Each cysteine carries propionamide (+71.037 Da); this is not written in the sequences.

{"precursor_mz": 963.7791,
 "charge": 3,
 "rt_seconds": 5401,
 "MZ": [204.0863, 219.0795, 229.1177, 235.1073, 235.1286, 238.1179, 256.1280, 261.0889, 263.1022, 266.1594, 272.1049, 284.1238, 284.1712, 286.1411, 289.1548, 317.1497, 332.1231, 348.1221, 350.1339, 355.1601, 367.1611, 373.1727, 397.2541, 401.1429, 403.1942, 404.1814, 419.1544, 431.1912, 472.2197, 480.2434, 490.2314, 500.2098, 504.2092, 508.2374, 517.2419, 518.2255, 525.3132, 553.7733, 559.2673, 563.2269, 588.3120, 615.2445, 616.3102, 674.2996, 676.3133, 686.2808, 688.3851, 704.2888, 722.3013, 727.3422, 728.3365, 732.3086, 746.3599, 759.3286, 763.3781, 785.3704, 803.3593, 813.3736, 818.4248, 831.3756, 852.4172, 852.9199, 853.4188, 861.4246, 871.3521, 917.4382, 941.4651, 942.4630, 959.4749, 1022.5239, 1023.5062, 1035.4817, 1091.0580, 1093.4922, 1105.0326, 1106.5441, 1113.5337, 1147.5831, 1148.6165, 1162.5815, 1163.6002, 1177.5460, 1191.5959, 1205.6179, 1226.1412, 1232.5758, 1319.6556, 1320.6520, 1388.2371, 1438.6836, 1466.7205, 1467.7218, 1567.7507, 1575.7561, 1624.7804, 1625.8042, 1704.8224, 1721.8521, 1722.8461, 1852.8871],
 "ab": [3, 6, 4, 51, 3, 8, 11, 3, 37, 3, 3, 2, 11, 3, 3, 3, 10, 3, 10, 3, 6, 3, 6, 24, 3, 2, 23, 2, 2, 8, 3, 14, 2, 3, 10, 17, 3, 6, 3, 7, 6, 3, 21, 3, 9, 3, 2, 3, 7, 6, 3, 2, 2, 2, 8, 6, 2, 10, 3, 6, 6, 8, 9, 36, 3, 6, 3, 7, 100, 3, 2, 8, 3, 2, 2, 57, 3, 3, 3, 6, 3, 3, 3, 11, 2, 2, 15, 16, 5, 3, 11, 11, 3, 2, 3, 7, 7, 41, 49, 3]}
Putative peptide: DFSSVEGVSMEPGTFNVFPCYQLHK
Posterior probability: 99%
PTMs: only the fixed ones; Formula: C130H189N31O40S2; Calculated monoisotopic mass: 2888.3150 Da; Error: +0.2 ppm; Share of listed intensity explained: 77%; Order taken from the database: D1-F2, S4-V5, E6-G7, V8-E11, P19-C20, H24-K25
Fragment ions: 959.4749 (y7+), 1106.5441 (y8+), 235.1073 (a2+), 1722.8461 (y14+ 13C), 1721.8521 (y14+), 263.1022 (b2+), 861.4246 (y14++), 419.1544 (b4-H2O+), 616.3102 (int. PGTFNV), 518.2255 (b5-H2O+), 1320.6520 (y10+ 13C), 1319.6556 (y10+), 256.1280 (int. PGT), 1467.7218 (y11+ 13C), 1466.7205 (y11+), 284.1712 (y2+), 1205.6179 (y9+), 813.3736 (int. PCYQLH), 332.1231 (b3-H2O+), 350.1339 (b3+), 517.2419 (int. PGTFN), 853.4188 (y14-NH3++ 13C), 676.3133 (int. PCYQL), 480.2434 (y7++), 852.9199 (y14-NH3++), 238.1179 (int. PGT-H2O), 1704.8224 (y14-NH3+), 722.3013 (b7+), 563.2269 (int. PCYQ), 397.2541 (y3+), 917.4382 (y15-NH3++), 852.4172 (y14-H2O++), 553.7733 (y8++), 219.0795 (int. SM), 229.1177 (int. VE), 403.1942 (int. PGTF), 272.1049 (int. PC), 348.1221 (int. SME), 525.3132 (y4+), 266.1594 (y2-H2O+), 286.1411 (int. VEG), 373.1727 (int. SVEG), 1624.7804 (y13+), 704.2888 (b7-H2O+), 1567.7507 (y12+), 1177.5460 (y20++), 261.0889 (int. ME), 688.3851 (y5+), 284.1238 (int. EPG), 803.3593 (b8-H2O+)

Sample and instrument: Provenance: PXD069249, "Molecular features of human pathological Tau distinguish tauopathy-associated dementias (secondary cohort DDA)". The specimen is from Homo sapiens. Sample details: material: brain tissue, Brodmann area 39; extract: sarkosyl-insoluble fraction; clinical group: progressive supranuclear palsy. Digested with trypsin. Acquired on Q Exactive HF with HCD.